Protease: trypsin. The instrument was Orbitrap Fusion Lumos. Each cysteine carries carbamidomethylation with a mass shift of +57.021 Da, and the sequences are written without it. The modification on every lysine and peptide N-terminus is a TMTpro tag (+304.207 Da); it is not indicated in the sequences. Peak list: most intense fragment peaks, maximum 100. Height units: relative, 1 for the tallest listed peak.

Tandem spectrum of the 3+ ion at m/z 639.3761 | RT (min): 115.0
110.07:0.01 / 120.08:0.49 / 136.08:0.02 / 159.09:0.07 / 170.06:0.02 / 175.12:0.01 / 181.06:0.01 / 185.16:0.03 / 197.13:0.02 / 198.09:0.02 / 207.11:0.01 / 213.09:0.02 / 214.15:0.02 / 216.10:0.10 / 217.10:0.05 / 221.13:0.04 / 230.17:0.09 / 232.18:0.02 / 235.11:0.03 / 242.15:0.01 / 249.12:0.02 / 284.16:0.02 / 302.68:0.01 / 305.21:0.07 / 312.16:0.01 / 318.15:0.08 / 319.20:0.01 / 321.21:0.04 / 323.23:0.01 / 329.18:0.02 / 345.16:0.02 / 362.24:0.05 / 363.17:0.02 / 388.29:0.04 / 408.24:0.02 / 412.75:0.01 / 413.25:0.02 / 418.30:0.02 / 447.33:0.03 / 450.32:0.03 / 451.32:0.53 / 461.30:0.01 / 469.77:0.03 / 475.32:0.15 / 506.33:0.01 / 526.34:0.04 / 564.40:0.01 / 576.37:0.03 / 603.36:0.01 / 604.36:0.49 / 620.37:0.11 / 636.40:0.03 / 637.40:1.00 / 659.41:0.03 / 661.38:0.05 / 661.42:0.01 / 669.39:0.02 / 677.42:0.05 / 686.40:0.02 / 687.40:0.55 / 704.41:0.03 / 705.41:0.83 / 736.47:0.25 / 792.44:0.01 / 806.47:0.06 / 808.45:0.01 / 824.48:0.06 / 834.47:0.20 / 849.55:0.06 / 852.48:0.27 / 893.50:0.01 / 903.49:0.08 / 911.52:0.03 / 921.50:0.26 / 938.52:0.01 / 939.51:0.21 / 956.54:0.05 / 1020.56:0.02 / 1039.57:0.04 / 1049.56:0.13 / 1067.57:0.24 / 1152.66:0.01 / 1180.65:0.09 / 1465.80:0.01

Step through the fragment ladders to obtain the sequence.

The 3+ precursor at m/z 639.3761 corresponds to a neutral mass of 1915.106 Da.

For the y series, read from the C-terminus and start from water plus a proton (19.018):
y1 451.32: +432.30 = K(+304.21)
y2 637.40: +186.08 = W
y3 736.47: +99.07 = V
y4 849.55: +113.08 = L/I
Remaining mass between the last y ion and MH+: 1066.56 = a gap, left open

Reading from the N-terminal end, the b series starts at a proton (1.007):
b1 362.24: +361.23 = G with the terminal +304.21
b2 475.32: +113.08 = L/I
b3 604.36: +129.04 = E
b4 705.41: +101.05 = T
b5 852.48: +147.07 = F
b6 939.51: +87.03 = S
b7 1067.57: +128.06 = Q
b8 1180.65: +113.08 = L/I
b10 1465.80: +285.15 = possibly E + R, or V + W
The gap from the last b ion to the whole peptide (MH+, less water) is 432.30, which corresponds to K(+304.21)

The spectrum matches GLETFSQLVWK, whose calculated mass is 1915.106 Da. The mass differences alone cannot distinguish L from I.

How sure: 99%
Fragment annotation:
120.08  immonium F
159.09  immonium W
198.09  internal-SQ-H2O
207.11  internal-FS-CO
214.15  internal-QL-CO
216.10  internal-SQ
217.10  internal-FS-H2O
221.13  internal-TF-CO
235.11  internal-FS
242.15  internal-QL
249.12  internal-TF
305.21  tag ion
319.20  y2 2+
329.18  internal-SQL
345.16  internal-FSQ-H2O
362.24  b1
363.17  internal-FSQ
447.33  a2
451.32  y1
475.32  b2
576.37  a3
604.36  b3
620.37  y2-NH3
637.40  y2
677.42  a4
687.40  b4-H2O
705.41  b4
736.47  y3
824.48  a5
834.47  b5-H2O
849.55  y4
852.48  b5
911.52  a6
921.50  b6-H2O
939.51  b6
1039.57  a7
1049.56  b7-H2O
1067.57  b7
1152.66  a8
1180.65  b8
1465.80  b10